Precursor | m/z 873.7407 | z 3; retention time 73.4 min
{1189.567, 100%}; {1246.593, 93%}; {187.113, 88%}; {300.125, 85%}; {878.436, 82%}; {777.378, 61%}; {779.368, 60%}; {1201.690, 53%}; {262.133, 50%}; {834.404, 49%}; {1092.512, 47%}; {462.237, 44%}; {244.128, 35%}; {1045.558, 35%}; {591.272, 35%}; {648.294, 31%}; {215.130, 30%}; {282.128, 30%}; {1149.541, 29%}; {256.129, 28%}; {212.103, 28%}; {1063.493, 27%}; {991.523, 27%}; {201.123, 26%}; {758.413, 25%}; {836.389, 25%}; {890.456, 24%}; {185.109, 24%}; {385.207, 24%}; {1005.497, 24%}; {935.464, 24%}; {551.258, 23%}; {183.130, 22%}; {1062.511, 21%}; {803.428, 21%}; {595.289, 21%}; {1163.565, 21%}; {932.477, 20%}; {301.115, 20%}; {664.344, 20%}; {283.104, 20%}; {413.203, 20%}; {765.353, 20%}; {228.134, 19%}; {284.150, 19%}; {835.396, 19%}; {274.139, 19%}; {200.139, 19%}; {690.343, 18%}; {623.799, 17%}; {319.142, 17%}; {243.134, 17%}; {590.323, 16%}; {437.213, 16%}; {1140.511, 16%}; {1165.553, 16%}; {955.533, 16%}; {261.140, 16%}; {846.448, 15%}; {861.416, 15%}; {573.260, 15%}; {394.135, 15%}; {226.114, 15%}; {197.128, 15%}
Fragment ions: y3 +WEK = 462.237 | y4 +E = 591.272 | y5 +V = 690.343 | y6 +S = 777.378 | y7 +I = 890.456 | y8 +D[+57.0215] = 1062.511 | y9 +S = 1149.541 | y10 +P = 1246.593 | y10++ = 623.799 | b3 +SVS = 274.139 | b6 +LTC[+57.0215] = 648.294 | b10 = 1063.493 | y4-H2O = 573.260 | y7-NH3++ = 437.213 | b3-H2O = 256.129 | int(NGF) = 319.142
Interpretation: SVSLTC[+57.0215]MINGFYPSD[+57.0215]ISVEWEK
Est. probability: 0.70
Lower-ranked matches: none
Neutral mass: 2618.200 Da

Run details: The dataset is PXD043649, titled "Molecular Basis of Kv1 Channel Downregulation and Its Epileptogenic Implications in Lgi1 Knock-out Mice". The biological material was derived from Mus musculus. Experimental condition: extract: anti-Kv1.2 immunoprecipitate (CHAPS-solubilised). The proteins had been digested by trypsin. Source instrument: Q Exactive.